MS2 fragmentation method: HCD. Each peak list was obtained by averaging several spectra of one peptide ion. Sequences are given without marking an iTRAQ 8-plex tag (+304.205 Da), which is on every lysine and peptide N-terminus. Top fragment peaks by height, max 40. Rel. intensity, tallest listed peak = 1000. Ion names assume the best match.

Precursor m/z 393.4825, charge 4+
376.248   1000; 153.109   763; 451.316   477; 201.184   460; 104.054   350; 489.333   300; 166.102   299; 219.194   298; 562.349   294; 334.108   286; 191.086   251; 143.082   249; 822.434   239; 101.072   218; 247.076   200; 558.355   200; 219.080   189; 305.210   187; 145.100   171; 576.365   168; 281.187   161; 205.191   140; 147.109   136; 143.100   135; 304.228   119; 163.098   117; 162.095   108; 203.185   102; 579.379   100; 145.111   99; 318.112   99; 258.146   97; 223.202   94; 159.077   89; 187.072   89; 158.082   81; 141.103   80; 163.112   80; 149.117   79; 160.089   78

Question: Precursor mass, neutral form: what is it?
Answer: By the relation M = (m/z − 1.00728) × 4, M is 1569.901 Da.

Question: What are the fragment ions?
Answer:
451.316 y1 +K
579.379 y2 +Q
376.248 b1 +A
489.333 b2 +L
576.365 b3 +S
822.434 b5 +MD
562.349 y2-NH3
558.355 b3-H2O
318.112 MDA internal
334.108 SMD internal
101.072 imm(Q)
104.054 imm(M)
305.210 cleaved tag

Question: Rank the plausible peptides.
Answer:
1. ALSMDAVQK (99%)

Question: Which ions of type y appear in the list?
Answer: y1 and y2.

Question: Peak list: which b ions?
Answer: b1, b2, b3 and b5.

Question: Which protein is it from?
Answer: Transketolase 1 (tktA, P27302), residues 13 to 21 (other genes whose proteins hold it: 1).

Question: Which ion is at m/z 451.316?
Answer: You are looking at y1 at m/z 451.316, which corresponds to the last residue (K), charge 1+.